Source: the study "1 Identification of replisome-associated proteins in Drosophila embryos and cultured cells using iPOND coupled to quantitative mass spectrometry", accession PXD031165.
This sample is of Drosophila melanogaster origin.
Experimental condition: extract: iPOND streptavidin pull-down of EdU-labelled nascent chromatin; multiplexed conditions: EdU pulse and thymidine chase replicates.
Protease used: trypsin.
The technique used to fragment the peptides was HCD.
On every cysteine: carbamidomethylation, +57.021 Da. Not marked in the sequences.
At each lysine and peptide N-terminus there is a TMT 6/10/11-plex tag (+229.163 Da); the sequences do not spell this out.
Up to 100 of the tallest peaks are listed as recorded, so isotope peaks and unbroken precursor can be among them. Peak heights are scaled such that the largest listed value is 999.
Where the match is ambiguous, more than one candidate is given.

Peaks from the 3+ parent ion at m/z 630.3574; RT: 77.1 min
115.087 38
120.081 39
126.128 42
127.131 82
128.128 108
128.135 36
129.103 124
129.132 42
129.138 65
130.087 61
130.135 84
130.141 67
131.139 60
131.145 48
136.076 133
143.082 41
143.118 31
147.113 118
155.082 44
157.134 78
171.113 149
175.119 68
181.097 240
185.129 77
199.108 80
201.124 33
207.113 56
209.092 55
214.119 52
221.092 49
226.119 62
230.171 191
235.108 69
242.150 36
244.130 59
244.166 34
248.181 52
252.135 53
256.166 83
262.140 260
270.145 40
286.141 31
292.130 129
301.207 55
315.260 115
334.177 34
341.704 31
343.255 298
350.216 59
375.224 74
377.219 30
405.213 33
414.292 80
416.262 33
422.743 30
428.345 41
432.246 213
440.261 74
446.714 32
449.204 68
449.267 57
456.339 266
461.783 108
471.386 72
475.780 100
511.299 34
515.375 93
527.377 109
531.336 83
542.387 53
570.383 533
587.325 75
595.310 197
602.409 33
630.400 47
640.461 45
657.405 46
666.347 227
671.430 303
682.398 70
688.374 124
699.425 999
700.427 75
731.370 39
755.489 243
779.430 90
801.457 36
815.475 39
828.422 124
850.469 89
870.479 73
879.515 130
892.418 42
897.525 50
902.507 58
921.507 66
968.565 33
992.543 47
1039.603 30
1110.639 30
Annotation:
reporter 126.13
reporter 127.13
reporter 128.13
reporter 128.14
reporter 129.13
reporter 129.14
reporter 130.14
reporter 130.14
reporter 131.14
reporter 131.15
y1 175.12
intact tag 230.17
y4 416.26
b3 587.33
y6 657.41
b4 688.37
b5 801.46
y8 815.48
b6-H2O 870.48
y9 902.51
Best candidate: EIDTISVSSALQIAGR
Confidence: 85%
PTMs: only the fixed ones; Chemical formula: C78[13C]4H142N21[15N]O28; Monoisotopic mass: 1888.0468 Da; Precursor mass error: +1.9 ppm; Explained intensity: 14%; Backbone bonds with an ion: 8 of 15; Source protein: ATP-dependent RNA helicase SUV3 homolog, mitochondrial (Suv3, Q9VN03); Observed mass: 1888.050 Da; Stretches of unproven order: E1-D3, S6-V7, S9-A10, L11-Q12, I13-G15